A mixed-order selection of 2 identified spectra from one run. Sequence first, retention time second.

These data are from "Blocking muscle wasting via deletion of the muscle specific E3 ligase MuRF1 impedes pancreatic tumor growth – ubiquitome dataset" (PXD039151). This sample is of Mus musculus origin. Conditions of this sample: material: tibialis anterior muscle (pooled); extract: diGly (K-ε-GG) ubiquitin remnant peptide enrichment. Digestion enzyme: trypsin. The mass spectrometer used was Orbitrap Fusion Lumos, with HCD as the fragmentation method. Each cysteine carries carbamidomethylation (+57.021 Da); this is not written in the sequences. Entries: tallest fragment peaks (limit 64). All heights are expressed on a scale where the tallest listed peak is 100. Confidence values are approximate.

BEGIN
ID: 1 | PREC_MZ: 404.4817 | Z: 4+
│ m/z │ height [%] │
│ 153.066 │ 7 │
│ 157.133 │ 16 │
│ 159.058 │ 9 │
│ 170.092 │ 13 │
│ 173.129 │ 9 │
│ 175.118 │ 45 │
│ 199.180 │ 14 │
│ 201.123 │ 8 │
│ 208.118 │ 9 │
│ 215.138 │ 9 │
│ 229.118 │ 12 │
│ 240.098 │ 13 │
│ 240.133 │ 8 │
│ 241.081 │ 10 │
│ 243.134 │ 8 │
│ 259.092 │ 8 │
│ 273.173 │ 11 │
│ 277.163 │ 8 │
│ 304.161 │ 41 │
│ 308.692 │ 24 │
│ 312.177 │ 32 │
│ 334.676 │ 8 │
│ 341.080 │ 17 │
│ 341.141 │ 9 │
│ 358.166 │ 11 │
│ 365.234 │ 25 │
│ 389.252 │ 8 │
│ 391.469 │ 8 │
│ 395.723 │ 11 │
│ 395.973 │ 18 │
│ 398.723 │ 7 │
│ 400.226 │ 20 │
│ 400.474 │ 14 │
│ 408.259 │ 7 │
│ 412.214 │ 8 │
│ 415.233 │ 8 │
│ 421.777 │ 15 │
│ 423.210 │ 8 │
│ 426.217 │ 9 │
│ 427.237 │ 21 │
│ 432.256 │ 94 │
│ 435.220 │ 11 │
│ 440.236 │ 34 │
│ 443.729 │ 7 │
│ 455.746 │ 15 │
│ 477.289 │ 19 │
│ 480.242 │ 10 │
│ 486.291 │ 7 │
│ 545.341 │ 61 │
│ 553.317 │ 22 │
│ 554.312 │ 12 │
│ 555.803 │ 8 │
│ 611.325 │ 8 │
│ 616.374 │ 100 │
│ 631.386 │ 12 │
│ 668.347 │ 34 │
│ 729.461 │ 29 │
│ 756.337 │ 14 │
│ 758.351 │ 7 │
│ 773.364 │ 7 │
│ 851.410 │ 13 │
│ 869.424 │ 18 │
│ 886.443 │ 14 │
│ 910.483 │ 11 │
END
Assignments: [(175.118, "y1 +R"), (304.161, "y2 +E"), (432.256, "y3 +K"), (545.341, "y4 +L"), (273.173, "y4^2+"), (616.374, "y5 +A"), (308.692, "y5^2+"), (729.461, "y6 +I"), (365.234, "y6^2+"), (421.777, "y7^2+ +L"), (486.291, "y8^2+ +E"), (773.364, "b6"), (886.443, "b7 +L"), (443.729, "b7^2+"), (415.233, "y3-17"), (208.118, "y3-17^2+"), (477.289, "y8-18^2+"), (756.337, "b6-17"), (869.424, "b7-17"), (435.220, "b7-17^2+"), (400.226, "precursor-17^4+"), (215.138, "int. EL-28"), (241.081, "int. EE-18"), (243.134, "int. EL"), (259.092, "int. EE"), (400.474, "precursor-17^4+ 13C")]
Call: KKEEEELIALKER
How sure: 99%
Alternatives: none
Recorded at 32.2 min

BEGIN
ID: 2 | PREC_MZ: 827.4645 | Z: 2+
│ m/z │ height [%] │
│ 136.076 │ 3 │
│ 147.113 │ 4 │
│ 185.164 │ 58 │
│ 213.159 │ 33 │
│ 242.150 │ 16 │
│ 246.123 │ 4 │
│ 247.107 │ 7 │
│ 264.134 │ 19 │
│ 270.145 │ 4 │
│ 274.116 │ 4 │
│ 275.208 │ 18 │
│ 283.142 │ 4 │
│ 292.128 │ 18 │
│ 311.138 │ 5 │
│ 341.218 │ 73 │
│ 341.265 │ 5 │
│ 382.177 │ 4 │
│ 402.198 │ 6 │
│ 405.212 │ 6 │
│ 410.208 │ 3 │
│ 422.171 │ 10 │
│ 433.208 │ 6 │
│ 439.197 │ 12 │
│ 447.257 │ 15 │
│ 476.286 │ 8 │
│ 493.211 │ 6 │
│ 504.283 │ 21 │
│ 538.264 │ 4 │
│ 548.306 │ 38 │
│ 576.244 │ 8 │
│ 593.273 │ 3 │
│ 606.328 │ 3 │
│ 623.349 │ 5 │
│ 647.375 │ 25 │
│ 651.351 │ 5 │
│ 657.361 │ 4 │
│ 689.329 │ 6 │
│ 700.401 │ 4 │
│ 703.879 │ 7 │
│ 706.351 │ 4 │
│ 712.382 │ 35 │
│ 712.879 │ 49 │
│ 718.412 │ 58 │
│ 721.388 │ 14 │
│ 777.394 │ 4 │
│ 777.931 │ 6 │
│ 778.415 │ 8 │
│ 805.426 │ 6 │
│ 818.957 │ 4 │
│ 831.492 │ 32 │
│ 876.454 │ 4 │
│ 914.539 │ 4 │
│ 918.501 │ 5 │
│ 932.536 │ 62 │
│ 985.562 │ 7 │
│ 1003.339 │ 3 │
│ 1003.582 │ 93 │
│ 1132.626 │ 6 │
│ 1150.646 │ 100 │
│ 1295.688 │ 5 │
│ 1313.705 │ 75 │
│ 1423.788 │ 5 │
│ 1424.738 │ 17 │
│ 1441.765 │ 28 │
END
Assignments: [(147.113, "y1 +K"), (275.208, "y2 +K"), (447.257, "y4 +GD"), (548.306, "y5 +T"), (647.375, "y6 +V"), (718.412, "y7 +A"), (831.492, "y8 +I"), (932.536, "y9 +T"), (1003.582, "y10 +A"), (1150.646, "y11 +F"), (1313.705, "y12 +Y"), (657.361, "y12^2+"), (1441.765, "y13 +Q"), (721.388, "y13^2+"), (777.931, "y14^2+ +I"), (213.159, "b2 +VI"), (341.218, "b3 +Q"), (504.283, "b4 +Y"), (651.351, "b5 +F"), (700.401, "y7-18"), (914.539, "y9-18"), (985.562, "y10-18"), (1132.626, "y11-18"), (1295.688, "y12-18"), (1424.738, "y13-17"), (712.382, "y13-18^2+"), (712.879, "y13-17^2+"), (805.426, "b7-18"), (918.501, "b8-18"), (185.164, "a2"), (476.286, "a4"), (818.957, "precursor-17^2+"), (242.150, "int. IQ"), (264.134, "int. QY-28"), (283.142, "int. YF-28"), (292.128, "int. QY"), (311.138, "int. YF"), (382.177, "int. YFA"), (402.198, "int. TGDK"), (405.212, "int. IQY"), (439.197, "int. QYF"), (136.076, "immonium Y")]
Call: VIQYFATIAVTGDKK
How sure: 99%
Alternatives: none
Recorded at 53.6 min